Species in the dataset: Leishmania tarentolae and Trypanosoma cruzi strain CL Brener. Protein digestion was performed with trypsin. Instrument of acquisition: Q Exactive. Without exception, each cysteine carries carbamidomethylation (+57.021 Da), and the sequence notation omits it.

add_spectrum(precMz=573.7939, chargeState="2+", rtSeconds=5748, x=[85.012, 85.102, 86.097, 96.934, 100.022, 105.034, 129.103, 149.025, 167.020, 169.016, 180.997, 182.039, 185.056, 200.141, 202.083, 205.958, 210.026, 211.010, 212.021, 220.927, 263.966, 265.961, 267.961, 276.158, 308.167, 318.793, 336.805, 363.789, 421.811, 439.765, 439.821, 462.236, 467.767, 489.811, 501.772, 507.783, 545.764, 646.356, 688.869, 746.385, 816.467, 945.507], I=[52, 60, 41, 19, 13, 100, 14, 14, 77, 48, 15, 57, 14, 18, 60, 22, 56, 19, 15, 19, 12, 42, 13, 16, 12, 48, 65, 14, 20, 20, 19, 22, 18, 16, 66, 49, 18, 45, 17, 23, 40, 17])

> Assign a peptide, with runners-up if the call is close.
1. SNEGLALWEK (99%)

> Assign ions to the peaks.
immonium L/I	86.097
y1-18	129.103
b2-17	185.056
b2	202.083
y2	276.158
y3	462.236
y5	646.356
y7	816.467
y8	945.507

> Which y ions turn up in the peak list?
y2, y3, y5, y7 and y8.

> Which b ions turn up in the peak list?
b2.